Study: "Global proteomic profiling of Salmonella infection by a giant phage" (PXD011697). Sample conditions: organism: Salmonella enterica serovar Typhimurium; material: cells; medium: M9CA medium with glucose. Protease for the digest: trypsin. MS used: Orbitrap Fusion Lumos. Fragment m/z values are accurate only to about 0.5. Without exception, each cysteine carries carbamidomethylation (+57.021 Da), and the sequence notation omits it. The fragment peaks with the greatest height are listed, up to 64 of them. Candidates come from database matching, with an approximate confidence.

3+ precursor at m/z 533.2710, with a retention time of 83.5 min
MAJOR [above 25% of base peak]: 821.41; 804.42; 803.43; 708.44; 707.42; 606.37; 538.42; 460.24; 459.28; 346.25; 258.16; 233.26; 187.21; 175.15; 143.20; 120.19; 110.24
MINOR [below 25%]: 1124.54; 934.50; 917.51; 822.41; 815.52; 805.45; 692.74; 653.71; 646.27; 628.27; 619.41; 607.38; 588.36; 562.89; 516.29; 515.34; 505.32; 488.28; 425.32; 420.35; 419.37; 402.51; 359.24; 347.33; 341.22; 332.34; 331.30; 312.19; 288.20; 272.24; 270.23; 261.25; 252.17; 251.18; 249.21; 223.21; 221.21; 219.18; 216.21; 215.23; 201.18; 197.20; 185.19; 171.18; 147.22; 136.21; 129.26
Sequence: SGLTSSMINTFLGNR, probability 0.99
Modifications: none; Precursor mass error: -1.1 ppm; Intensity explained: 41%; Observed mass: 1596.791 Da; Order taken from the database: S1-L3, S5-M7, G13-N14
Fragment matches: {"y4": 459.28, "y3": 346.25, "imm F": 120.19, "y5": 606.37, "y7": 821.41, "b3": 258.16, "y4 isotope": 460.24, "y1": 175.15, "y6": 707.42, "y7 isotope": 822.41, "b4": 359.24, "y5 isotope": 607.38, "a6": 505.32, "b4-H2O": 341.22, "b7-H2O or b13-H2O²⁺": 646.27, "y8-NH3": 917.51, "y5-H2O": 588.36, "y8": 934.50}